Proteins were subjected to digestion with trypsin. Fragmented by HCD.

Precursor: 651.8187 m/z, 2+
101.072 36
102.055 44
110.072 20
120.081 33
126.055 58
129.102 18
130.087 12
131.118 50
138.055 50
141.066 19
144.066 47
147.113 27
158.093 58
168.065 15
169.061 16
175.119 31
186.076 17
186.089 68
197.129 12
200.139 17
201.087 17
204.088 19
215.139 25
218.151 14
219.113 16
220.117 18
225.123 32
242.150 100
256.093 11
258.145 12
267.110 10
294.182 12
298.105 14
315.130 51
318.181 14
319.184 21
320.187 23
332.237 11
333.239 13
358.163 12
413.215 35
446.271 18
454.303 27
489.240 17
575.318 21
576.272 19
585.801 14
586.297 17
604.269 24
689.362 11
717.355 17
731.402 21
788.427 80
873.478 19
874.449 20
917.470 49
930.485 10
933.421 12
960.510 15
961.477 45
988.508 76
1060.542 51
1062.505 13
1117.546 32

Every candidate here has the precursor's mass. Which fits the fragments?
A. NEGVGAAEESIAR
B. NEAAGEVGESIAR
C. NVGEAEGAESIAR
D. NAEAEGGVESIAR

NAEAEGGVESIAR, listed as D.

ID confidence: 99%
Annotated peaks:
102.055,imm(E)
158.093,a(2)
169.061,b(2)-NH3
175.119,y(1)
186.089,b(2)
298.105,b(3)-NH3
315.130,b(3)
446.271,y(4)
575.318,y(5)
585.801,y(12)-H2O++
586.297,y(12)-H2O++ M+1
731.402,y(7)
788.427,y(8)
917.470,y(9)
988.508,y(10)
1117.546,y(11)